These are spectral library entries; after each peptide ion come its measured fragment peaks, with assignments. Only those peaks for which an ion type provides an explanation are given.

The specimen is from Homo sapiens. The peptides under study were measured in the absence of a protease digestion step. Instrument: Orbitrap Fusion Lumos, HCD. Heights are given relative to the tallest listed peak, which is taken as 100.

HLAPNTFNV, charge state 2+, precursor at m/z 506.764
```text
  110.071(11) [Imm-H]
  118.086(13) [y1]
  120.081(100) [Imm-F]
  214.119(7) [y2-H2O]
  215.103(35) [y2-NH3]
  221.128(8) [internal TF-CO]
  223.155(8) [a2]
  232.129(48) [y2]
  249.124(4) [internal TF]
  251.150(30) [b2]
  262.119(14) [internal FN]
  267.145(4) [b5++]
  295.141(4) [internal PNT-H2O]
  304.177(25) [b3-H2O]
  308.664(29) [b6-H2O++]
  313.151(6) [internal PNT]
  317.669(18) [b6++]
  322.187(50) [b3]
  382.198(4) [b7-H2O++]
  384.188(4) [internal APNT]
  439.218(5) [b8-H2O++]
  439.711(11) [b8-NH3++]
  533.283(46) [b5]
  574.263(4) [internal PNTFN]
  606.337(6) [a6]
  616.320(59) [b6-H2O]
  634.331(86) [b6]
  753.405(14) [a7]
  763.389(17) [b7-H2O]
  781.400(38) [b7]
  878.417(4) [b8-NH3]
  895.440(16) [b8]
```
Certainty: near certain, 99%

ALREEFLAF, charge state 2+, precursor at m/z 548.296
```text
  120.081(61) [Imm-F]
  157.134(5) [a2]
  166.086(81) [y1]
  185.129(5) [b2]
  237.123(39) [y2]
  341.230(4) [b3]
  599.314(19) [b5]
  718.390(5) [a6]
  746.384(70) [b6]
  831.472(41) [a7]
  859.468(100) [b7]
  902.509(23) [a8]
  930.505(76) [b8]
```
Certainty: near certain, 99%